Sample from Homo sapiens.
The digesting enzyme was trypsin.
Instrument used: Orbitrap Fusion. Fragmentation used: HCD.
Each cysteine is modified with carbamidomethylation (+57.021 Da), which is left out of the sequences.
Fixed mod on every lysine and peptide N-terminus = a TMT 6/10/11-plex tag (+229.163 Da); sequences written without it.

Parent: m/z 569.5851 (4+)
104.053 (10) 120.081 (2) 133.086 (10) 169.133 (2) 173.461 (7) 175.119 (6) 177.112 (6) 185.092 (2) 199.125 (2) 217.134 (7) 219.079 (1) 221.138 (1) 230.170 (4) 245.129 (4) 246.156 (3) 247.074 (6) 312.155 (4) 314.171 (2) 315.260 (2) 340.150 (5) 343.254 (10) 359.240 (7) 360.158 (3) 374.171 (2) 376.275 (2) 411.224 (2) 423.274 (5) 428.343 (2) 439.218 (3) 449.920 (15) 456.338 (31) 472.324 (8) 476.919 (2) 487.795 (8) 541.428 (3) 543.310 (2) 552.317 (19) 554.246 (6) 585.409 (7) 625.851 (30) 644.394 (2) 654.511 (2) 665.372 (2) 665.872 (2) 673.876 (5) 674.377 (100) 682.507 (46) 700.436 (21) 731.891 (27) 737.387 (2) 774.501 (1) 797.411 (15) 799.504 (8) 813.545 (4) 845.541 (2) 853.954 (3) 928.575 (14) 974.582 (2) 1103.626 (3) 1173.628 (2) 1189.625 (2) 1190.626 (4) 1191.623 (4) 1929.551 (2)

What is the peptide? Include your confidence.
1) LIILMDPFEEALKER (high)

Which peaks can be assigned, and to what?
674.377 y9²⁺, 682.507 b4, 456.338 b2, 625.851 y8²⁺, 731.891 y10²⁺, 552.317 y7²⁺, 797.411 y11²⁺, 449.920 y9³⁺, 928.575 b6, 343.254 b1, 104.053 immonium M, 487.795 y6²⁺, 217.134 internal PF-CO, 175.119 y1, 247.074 internal MD, 423.274 y5²⁺, 230.170 cleaved tag, 245.129 internal PF, 813.545 b5, 853.954 y12²⁺, 360.158 internal LMD, 541.428 a3, 1103.626 y7, 120.081 immonium F, 665.872 y9-H2O²⁺ M+1, 974.582 y6, 654.511 a4, 315.260 a1, 428.343 a2, 845.541 y5, 314.171 internal EAL, 644.394 y3-NH3, 374.171 internal PFE, 665.372 y9-H2O²⁺, 543.310 y7-H2O²⁺, 219.079 internal MD-CO, 774.501 y4

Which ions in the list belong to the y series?
y1, y4, y5, y6, y7, y8, y9, y10, y11 and y12.